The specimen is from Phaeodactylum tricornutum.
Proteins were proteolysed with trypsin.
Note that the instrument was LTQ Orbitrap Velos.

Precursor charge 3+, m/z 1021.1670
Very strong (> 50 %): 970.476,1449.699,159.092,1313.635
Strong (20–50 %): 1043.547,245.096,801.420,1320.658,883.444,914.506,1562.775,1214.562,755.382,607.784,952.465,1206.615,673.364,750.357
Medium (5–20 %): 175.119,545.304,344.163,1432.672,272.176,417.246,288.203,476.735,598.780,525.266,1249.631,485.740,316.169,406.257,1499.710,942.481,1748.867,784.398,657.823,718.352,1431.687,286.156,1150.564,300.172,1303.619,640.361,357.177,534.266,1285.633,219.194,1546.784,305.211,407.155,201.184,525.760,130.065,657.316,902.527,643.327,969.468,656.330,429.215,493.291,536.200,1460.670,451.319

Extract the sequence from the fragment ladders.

Precursor m/z = 1021.1670, charge = 3+, neutral mass = 3060.479 Da.

y series, read from the C-terminus, starting from water plus a proton (19.018):
y1 175.119: +156.101 = R
y2 288.203: +113.084 = L/I
y3 417.246: +129.043 = E
y4 545.304: +128.058 = Q
y5 673.364: +128.060 = Q
y6 801.420: +128.056 = Q
y7 914.506: +113.086 = L/I
y8 1043.547: +129.041 = E
y9 1206.615: +163.068 = Y
y10 1320.658: +114.043 = N
y11 1449.699: +129.041 = E
y12 1562.775: +113.076 = L/I
y13 1748.867: +186.092 = W
Final y -> MH+: 1312.62 = a gap, left open

b ladder, starting at 1.007 for a proton, read from the N-terminus:
b1 406.257: +405.250 = T with the terminal +304.21
b2 493.291: +87.034 = S
b3 640.361: +147.070 = F
b4 755.382: +115.021 = D
b5 883.444: +128.062 = Q
b6 970.476: +87.032 = S
b8 1214.562: +244.086 = a gap, perhaps D + E, or M(+15.99) + P
b9 1313.635: +99.073 = V
b10 1499.710: +186.075 = W

That gives [+304.2054]-TSFDQS<gap 244.086>VWLENYELQQQELR; these steps do not settle the rest. L = Leu or Ile.

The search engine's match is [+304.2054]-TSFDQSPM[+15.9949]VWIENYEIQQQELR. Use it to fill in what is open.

The gap of 244.086 is PM[+15.9949], calculated 244.088.
Its calculated mass is 3060.481 Da, and the precursor gives 3060.479.

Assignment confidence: 0.99
Peaks accounted for: 159.092 [imm. W], 175.119 [y1], 245.096 [int. PM[+15.9949]], 272.176 [int. WI-CO], 286.156 [int. VW], 288.203 [y2], 300.172 [int. WI], 305.211 [tag ion], 344.163 [int. PM[+15.9949]V], 357.177 [int. IEN], 406.257 [b1], 407.155 [int. ENY], 417.246 [y3], 429.215 [int. WIE], 493.291 [b2], 536.200 [int. ENYE], 545.304 [y4], 640.361 [b3], 643.327 [int. PM[+15.9949]VWI], 656.330 [y5-NH3], 673.364 [y5], 755.382 [b4], 784.398 [y6-NH3], 801.420 [y6], 883.444 [b5], 914.506 [y7], 942.481 [a6], 952.465 [b6-H2O], 970.476 [b6], 1043.547 [y8], 1150.564 [b8-CH4SO], 1206.615 [y9], 1214.562 [b8], 1249.631 [b9-CH4SO], 1285.633 [a9], 1303.619 [y10-NH3], 1313.635 [b9], 1320.658 [y10], 1431.687 [y11-H2O], 1432.672 [y11-NH3], 1449.699 [y11], 1499.710 [b10], 1562.775 [y12], 1748.867 [y13]